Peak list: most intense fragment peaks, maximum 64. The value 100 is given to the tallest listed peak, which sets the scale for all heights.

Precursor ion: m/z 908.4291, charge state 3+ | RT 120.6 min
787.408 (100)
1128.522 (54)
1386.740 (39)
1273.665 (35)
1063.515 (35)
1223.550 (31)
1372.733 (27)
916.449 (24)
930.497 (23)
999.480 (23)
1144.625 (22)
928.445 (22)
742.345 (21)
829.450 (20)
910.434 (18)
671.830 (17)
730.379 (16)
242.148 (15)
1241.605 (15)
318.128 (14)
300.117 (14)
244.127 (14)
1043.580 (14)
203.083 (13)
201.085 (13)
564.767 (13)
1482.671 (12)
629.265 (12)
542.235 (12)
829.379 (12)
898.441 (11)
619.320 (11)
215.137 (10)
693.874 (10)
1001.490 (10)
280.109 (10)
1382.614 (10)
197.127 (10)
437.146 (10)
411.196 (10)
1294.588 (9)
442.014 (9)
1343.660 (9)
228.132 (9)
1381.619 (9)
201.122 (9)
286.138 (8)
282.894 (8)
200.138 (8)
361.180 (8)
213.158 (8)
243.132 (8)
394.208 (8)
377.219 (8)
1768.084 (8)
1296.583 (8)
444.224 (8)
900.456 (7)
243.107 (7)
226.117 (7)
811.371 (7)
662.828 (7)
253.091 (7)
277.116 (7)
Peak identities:
377.219 → y3
619.320 → y5
787.408 → y7
394.208 → y7^2
916.449 → y8
1063.515 → y9
1223.550 → y10
1294.588 → y11
1381.619 → y12
1482.671 → y13
629.265 → b5
742.345 → b6
829.379 → b7
928.445 → b8
999.480 → b9
1128.522 → b10
564.767 → b10^2
1241.605 → b11
671.830 → b12^2
898.441 → y8-H2O
811.371 → b7-H2O
910.434 → b8-H2O
662.828 → b12-H2O^2
900.456 → a8
197.127 → IT-H2O internal
201.085 → AE internal
201.122 → LS internal
215.137 → IT internal
242.148 → QL internal
243.107 → NQ internal
243.132 → EI internal
277.116 → FE internal
411.196 → PANQ internal
437.146 → C[Carbamidomethyl]FE internal
542.235 → PANQM internal
1382.614 → y12 iso1
Proposed peptides:
- AYHEQLSVAEITSAC[Carbamidomethyl]FEPANQMVK [99%]
Chemical formula: C118H183N31O39S2 | Error: -2.8 ppm | Explained intensity: 61% | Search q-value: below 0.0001 | From protein: Tubulin alpha chain (tuba5, A0A671U7Z7) | Residues: 282-305 | Neutral mass: 2722.265 Da | Order taken from the database: A1-Q5, P18-A19, N20-Q21, M22-K24

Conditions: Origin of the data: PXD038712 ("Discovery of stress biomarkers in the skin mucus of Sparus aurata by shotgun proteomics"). The sample analysed here came from Sparus aurata. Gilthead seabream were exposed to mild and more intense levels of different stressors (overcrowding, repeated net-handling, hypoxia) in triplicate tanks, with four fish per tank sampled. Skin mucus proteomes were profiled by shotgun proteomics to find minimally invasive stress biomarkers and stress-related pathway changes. The sample: material: skin mucus; treatment: hypoxia. Proteolysis: trypsin. What were the spectra measured on? Q Exactive.